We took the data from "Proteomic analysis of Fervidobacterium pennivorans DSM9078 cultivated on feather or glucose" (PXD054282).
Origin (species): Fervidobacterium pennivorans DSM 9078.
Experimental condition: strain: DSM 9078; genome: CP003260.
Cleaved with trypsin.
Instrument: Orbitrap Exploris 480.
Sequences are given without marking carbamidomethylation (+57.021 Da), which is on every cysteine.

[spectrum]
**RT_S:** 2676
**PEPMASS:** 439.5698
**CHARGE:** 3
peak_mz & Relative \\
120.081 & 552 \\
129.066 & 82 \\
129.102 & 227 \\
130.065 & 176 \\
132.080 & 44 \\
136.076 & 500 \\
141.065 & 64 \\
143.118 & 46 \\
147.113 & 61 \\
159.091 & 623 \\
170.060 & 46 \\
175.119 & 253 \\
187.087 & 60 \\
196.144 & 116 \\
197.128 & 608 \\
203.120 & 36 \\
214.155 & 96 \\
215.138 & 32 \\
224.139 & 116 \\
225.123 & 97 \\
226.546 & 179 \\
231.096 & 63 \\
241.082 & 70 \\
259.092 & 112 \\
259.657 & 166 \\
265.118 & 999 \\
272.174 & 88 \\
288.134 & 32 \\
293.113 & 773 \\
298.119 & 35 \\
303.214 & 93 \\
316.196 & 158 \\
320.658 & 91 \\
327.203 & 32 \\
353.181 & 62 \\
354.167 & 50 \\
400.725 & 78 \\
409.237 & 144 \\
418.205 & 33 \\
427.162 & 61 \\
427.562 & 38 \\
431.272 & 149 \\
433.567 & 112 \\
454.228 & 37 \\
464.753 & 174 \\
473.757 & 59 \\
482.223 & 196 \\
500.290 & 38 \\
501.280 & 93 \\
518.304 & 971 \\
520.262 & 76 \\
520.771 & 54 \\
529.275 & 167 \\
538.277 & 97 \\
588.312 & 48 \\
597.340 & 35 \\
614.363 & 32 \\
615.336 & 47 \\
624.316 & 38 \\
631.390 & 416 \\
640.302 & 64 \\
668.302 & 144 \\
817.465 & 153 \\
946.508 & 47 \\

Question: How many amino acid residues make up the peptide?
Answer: Peptide length = 10 residues.

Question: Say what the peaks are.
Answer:
175.119: y1
303.214: y2
431.272: y3
518.304: y4
259.657: y4^2
631.390: y5
316.196: y5^2
817.465: y6
409.237: y6^2
946.508: y7
473.757: y7^2
538.277: y8^2
500.290: y4-H2O
501.280: y4-NH3
614.363: y5-NH3
400.725: y6-NH3^2
464.753: y7-H2O^2
529.275: y8-H2O^2
224.139: b2-H2O
225.123: b2-NH3
353.181: b3-H2O
354.167: b3-NH3
482.223: b4-H2O
668.302: b5-H2O
214.155: a2
433.567: precursor-H2O^3
231.096: int(EE-CO)
241.082: int(EE-H2O)
259.092: int(EE)
159.091: W immonium

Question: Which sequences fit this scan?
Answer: QLEEWLSQKR (confidence 99%)

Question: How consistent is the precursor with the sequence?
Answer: Theoretical m/z 439.5701; mass error -0.7 ppm.